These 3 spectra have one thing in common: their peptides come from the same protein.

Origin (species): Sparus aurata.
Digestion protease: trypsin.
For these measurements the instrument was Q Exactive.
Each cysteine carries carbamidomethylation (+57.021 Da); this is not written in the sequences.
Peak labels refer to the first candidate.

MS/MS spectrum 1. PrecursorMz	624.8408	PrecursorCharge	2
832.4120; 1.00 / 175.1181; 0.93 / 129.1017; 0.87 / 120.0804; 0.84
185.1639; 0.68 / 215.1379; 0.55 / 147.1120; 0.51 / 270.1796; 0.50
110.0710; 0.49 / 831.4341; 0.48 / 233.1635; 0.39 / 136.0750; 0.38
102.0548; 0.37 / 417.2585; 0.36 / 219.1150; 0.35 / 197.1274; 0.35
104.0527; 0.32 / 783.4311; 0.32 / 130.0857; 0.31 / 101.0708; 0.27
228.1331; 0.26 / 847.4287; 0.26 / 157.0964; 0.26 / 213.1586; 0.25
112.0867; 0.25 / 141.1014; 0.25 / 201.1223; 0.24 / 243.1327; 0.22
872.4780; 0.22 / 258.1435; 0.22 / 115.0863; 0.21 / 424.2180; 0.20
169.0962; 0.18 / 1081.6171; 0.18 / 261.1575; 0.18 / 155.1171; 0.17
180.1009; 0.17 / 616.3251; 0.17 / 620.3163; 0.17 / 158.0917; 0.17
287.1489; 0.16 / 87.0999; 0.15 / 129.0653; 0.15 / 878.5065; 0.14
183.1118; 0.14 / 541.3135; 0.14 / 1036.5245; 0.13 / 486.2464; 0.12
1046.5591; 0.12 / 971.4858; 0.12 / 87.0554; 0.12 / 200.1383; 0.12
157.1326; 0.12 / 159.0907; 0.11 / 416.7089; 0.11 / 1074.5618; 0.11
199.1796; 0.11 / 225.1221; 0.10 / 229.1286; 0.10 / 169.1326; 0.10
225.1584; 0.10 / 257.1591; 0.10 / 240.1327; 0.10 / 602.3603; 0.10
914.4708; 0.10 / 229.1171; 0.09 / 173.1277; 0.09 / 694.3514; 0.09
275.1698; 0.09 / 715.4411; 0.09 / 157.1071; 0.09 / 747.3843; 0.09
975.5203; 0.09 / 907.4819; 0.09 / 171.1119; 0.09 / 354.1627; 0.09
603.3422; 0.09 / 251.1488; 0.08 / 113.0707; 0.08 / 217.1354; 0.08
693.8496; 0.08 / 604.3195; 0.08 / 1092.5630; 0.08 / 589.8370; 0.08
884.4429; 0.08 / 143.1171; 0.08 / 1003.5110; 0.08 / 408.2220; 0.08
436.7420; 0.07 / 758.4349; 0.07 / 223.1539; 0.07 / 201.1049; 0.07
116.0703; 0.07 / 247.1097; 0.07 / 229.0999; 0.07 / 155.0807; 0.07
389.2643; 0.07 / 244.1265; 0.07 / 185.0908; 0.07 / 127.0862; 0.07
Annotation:
| m/z | ion |
|---|---|
| 175.1181 | y1 |
| 604.3195 | y5 |
| 832.4120 | y7 |
| 416.7089 | y7(2+) |
| 261.1575 | b2 |
| 417.2585 | b3 |
| 758.4349 | b6 |
| 872.4780 | b7 |
| 436.7420 | b7(2+) |
| 1003.5110 | b8 |
| 1074.5618 | b9 |
| 157.1071 | y1-H2O |
| 158.0917 | y1-NH3 |
| 229.1286 | y2-NH3 |
| 971.4858 | y8-NH3 |
| 486.2464 | y8-NH3(2+) |
| 233.1635 | a2 |
| 389.2643 | a3 |
| 975.5203 | a8 |
| 1046.5591 | a9 |
| 616.3251 | prec-NH3(2+) |
| 87.0554 | imm(N) |
| 104.0527 | imm(M) |
| 112.0867 | imm(R-NH3) |
| 120.0804 | imm(F) |
Putative peptide: LFRPMLNMAR
How sure: 99%
Close rivals: -

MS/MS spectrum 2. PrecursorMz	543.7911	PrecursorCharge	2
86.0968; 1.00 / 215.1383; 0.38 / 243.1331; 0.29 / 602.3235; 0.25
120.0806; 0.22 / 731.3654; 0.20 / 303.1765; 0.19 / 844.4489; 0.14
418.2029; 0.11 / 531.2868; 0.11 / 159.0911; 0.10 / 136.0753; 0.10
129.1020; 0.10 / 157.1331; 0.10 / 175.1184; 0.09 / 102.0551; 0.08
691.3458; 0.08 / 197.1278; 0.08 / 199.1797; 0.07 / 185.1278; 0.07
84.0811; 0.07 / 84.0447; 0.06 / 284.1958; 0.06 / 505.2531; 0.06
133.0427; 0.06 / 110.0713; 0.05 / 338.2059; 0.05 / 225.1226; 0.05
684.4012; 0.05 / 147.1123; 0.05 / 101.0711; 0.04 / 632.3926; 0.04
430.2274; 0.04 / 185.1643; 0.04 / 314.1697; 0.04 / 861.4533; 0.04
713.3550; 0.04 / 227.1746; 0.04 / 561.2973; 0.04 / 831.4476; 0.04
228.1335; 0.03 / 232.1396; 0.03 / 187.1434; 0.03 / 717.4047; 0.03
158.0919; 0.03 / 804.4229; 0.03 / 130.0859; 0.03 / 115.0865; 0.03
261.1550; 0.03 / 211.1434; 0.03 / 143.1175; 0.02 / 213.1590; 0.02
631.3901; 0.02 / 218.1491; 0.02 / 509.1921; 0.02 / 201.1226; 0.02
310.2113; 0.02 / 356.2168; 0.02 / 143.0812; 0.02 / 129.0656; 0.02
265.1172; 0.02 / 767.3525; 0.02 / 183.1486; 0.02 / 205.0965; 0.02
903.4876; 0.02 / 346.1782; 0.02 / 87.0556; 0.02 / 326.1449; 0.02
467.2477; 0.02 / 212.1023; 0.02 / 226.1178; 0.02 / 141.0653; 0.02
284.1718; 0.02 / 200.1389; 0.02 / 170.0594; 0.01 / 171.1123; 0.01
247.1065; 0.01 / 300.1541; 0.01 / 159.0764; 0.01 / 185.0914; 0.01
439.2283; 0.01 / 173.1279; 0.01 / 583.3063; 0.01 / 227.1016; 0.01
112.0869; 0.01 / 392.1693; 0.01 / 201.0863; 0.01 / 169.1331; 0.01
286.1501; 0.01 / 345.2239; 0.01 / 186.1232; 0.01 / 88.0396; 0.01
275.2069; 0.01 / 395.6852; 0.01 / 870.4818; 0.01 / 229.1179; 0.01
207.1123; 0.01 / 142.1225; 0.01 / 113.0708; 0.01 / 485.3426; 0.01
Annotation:
| m/z | ion |
|---|---|
| 175.1184 | y1 |
| 232.1396 | y2 |
| 303.1765 | y3 |
| 418.2029 | y4 |
| 531.2868 | y5 |
| 602.3235 | y6 |
| 731.3654 | y7 |
| 844.4489 | y8 |
| 243.1331 | b2 |
| 356.2168 | b3 |
| 158.0919 | y1-NH3 |
| 286.1501 | y3-NH3 |
| 713.3550 | y7-H2O |
| 225.1226 | b2-H2O |
| 338.2059 | b3-H2O |
| 467.2477 | b4-H2O |
| 102.0551 | a1 |
| 215.1383 | a2 |
| 101.0711 | int(AG-CO) |
| 129.0656 | int(AG) |
| 157.1331 | int(AL-CO) |
| 185.1278 | int(AL) |
| 199.1797 | int(LL-CO) |
| 201.0863 | int(EA) |
| 201.1226 | int(LD-CO) |
| 227.1746 | int(LL) |
| 229.1179 | int(LD) |
| 300.1541 | int(ALD) |
| 314.1697 | int(LEA) |
| 84.0447 | imm(E-H2O) |
| 86.0968 | imm(L/I) |
| 88.0396 | imm(D) |
| 112.0869 | imm(R-NH3) |
Putative peptide: ELLEALDAGR
How sure: 99%
Close rivals: -

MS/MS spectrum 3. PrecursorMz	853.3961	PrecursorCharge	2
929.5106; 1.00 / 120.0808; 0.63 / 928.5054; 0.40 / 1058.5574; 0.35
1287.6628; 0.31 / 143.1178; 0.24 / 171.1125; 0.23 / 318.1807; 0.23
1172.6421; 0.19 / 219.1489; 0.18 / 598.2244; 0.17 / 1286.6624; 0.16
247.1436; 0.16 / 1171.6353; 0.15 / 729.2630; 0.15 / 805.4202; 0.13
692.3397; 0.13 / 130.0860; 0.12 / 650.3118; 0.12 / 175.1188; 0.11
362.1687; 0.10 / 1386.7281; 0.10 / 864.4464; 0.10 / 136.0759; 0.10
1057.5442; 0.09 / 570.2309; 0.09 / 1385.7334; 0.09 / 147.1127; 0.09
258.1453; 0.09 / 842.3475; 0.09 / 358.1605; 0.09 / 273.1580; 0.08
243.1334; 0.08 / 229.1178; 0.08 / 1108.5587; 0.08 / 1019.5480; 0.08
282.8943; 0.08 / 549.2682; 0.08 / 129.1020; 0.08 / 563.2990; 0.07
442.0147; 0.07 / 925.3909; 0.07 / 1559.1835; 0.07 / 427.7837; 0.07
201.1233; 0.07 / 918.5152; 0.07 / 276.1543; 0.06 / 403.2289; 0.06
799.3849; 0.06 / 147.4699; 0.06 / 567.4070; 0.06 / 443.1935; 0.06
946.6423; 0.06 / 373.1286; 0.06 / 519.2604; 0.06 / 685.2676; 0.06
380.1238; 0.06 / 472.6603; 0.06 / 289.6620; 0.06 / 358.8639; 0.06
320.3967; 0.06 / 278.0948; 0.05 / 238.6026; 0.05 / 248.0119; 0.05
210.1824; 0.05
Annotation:
| m/z | ion |
|---|---|
| 147.1127 | y1 |
| 276.1543 | y2 |
| 549.2682 | y4 |
| 650.3118 | y5 |
| 864.4464 | y7 |
| 1108.5587 | y9 |
| 598.2244 | b5 |
| 729.2630 | b6 |
| 842.3475 | b7 |
| 129.1020 | y1-H2O |
| 130.0860 | y1-NH3 |
| 258.1453 | y2-H2O |
| 925.3909 | b8-H2O |
| 570.2309 | a5 |
| 120.0808 | imm(F) |
Putative peptide: [Gln->pyro-Glu]-QFSDHMLTITWSEK
How sure: 99%
Close rivals: -
Probable second peptide in the scan: GLGTDEDTLIEVMASR (2+), giving b2 171.1125, y1 175.1188, y5 563.2990, y6 692.3397, y7 805.4202, y9 1019.5480

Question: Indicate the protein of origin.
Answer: Branched-chain-amino-acid aminotransferase (BCAT2, A0A671XD21).

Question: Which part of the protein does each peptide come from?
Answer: QFSDHMLTITWSEK (104-117), LFRPMLNMAR (162-171), ELLEALDAGR (367-376).

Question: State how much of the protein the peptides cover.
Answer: The coverage comes to 34 of 460 residues, or 7%.